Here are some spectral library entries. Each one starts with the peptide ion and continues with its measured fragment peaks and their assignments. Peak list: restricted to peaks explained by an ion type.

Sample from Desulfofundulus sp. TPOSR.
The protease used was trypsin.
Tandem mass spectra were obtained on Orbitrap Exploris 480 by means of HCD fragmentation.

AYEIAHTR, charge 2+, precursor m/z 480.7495
{102.06, 4%} (immonium E)|{110.07, 7%} (immonium H)|{136.08, 56%} (immonium Y)|{175.12, 13%} (y(1))|{207.11, 94%} (a(2))|{209.10, 2%} (internal-AH)
{215.14, 6%} (internal-EI-CO)|{235.11, 46%} (b(2))|{242.64, 4%} (y(4)^2)|{243.13, 2%} (internal-EI)|{265.12, 6%} (internal-YE-CO)|{276.17, 10%} (y(2))
{293.11, 10%} (internal-YE)|{299.18, 7%} (y(5)^2)|{354.69, 15%} (y(6)-H2O^2)|{363.70, 7%} (y(6)^2)|{364.15, 21%} (b(3))|{395.21, 2%} (y(3)-H2O)
{396.20, 2%} (y(3)-NH3)|{413.23, 23%} (y(3))|{445.23, 17%} (y(7)^2)|{466.25, 2%} (y(4)-H2O)|{467.24, 3%} (y(4)-NH3)|{477.24, 2%} (b(4))
{484.26, 67%} (y(4))|{580.32, 3%} (y(5)-NH3)|{597.35, 66%} (y(5))|{708.38, 11%} (y(6)-H2O)|{726.39, 100%} (y(6))|{889.46, 6%} (y(7))
Match probability: 0.99

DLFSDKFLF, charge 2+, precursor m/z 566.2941
{120.08, 62%} (immonium F)|{166.09, 29%} (y(1))|{201.12, 100%} (a(2))|{229.12, 29%} (b(2))|{244.13, 10%} (internal-DK)|{331.16, 7%} (internal-SDK)
{478.23, 19%} (internal-FSDK)|{669.37, 8%} (y(5))|{738.39, 21%} (y(6)-H2O)|{756.40, 11%} (y(6))|{835.41, 6%} (b(7)-H2O)|{853.41, 17%} (b(7))
{903.47, 10%} (y(7))|{966.51, 5%} (b(8))
Match probability: 0.99